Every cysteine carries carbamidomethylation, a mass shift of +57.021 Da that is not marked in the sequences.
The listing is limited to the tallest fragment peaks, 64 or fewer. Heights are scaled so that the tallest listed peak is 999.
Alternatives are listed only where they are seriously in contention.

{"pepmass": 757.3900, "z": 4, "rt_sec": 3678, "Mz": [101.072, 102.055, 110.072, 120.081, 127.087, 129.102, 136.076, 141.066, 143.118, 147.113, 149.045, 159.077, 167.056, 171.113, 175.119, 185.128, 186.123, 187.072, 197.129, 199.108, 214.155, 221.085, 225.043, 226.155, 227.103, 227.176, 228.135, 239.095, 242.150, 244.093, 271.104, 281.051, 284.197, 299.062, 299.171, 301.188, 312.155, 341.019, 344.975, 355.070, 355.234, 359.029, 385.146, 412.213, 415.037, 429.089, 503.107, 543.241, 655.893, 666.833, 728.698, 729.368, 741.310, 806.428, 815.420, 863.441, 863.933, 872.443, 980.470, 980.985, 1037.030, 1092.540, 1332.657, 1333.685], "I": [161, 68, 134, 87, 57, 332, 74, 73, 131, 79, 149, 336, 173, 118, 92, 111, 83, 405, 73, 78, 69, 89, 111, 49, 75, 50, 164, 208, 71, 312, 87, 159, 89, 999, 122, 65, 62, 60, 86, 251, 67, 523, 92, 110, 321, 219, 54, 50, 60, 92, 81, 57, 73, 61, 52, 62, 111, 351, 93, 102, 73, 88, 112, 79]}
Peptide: DAGEGLLAVQITDPEGKPKKTHIQDNHD - 0.90
Modified residues: none
Molecular formula: C129H208N38O46
Theoretical neutral mass: 3025.5105 Da
Precursor mass error: +6.7 ppm
Backbone bonds with an ion: 9 of 27
Protein match: Filamin-A (FLNA, P21333)
Observed mass: 3025.531 Da
Peak assignments: [(101.072, "imm(Q)"), (102.055, "imm(E)"), (110.072, "imm(H)"), (159.077, "a2"), (187.072, "b2"), (244.093, "b3"), (271.104, "y2"), (284.197, "internal-GLL"), (299.171, "internal-AVQ"), (355.234, "internal-GLLA"), (385.146, "y3"), (543.241, "b6"), (666.833, "y11++"), (741.310, "y6"), (863.441, "y15-H2O++"), (863.933, "y15-NH3++"), (872.443, "y15++"), (1037.030, "y18++"), (1092.540, "y19-NH3++"), (1332.657, "y11")]

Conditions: The sample was sourced from Homo sapiens. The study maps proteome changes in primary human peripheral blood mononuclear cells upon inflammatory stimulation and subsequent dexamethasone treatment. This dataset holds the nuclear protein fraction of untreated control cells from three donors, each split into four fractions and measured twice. Conditions of this sample: material: peripheral blood mononuclear cells; treatment: untreated control; extract: nuclear proteins; method: Q Exactive LC-MS/MS. Fragmentation type: HCD.